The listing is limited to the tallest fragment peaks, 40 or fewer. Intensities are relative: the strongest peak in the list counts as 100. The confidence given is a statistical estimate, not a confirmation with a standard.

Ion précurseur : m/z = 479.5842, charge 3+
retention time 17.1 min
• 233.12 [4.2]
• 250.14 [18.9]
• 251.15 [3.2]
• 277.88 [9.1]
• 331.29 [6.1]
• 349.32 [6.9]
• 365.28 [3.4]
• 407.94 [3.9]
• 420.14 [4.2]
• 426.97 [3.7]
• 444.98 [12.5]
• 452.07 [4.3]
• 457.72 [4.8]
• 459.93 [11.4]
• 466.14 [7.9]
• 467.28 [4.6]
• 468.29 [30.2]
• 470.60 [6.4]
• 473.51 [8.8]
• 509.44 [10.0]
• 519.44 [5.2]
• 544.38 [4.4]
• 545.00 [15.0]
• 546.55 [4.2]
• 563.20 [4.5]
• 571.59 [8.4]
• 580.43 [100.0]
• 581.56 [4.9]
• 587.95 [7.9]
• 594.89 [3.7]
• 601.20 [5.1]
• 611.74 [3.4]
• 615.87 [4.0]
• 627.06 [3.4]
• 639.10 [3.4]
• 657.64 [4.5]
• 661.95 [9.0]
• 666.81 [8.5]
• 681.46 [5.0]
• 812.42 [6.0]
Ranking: {"NYAAVDKGVDGTVK": "85%"}
Modifications: none
Calculated monoisotopic mass: 1435.7307 Da
Cleavages seen: 4 of 13
From protein: Pyruvate:ferredoxin oxidoreductase (nifJ_3, A0A136WEC6)
Protein's organism: Anaerotignum neopropionicum
Measured neutral mass: 1435.731 Da
Specificity: one end was not made by the enzyme
Residues whose order the peaks leave open: V5-K14
Peak assignments:
m/z 250.14: a2
m/z 331.29: b3-H2O
m/z 349.32: b3
m/z 459.93: y9²⁺ or b9²⁺
m/z 509.44: y10²⁺
m/z 545.00: y11²⁺
m/z 571.59: y12-H2O²⁺
m/z 580.43: y12²⁺
m/z 661.95: y13²⁺

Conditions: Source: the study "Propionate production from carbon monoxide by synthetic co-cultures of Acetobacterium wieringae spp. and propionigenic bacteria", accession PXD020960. Species listed for the study: Acetobacterium wieringae and Anaerotignum neopropionicum DSM 3847. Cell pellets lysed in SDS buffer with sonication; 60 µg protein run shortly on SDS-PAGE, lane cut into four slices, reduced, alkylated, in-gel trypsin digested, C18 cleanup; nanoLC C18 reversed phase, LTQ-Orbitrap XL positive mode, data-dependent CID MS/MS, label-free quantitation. Experimental condition: strain: Acetobacterium wieringae strain JM + Anaerotignum neopropionicum DSM 3847; material: cell pellet; treatment: carbon monoxide with 20 mM acetate; medium: basal medium with 1 mM formate, 0.1 g/L yeast extract, 20 mM acetate, CO/N2/CO2 (50:30:20) headspace; time: day 15; extract: SDS lysate, in-gel trypsin digest; fraction: gel slice 1. For digestion, trypsin was used. MS/MS fragmentation: CID. Fragment tolerance: 0.5 m/z.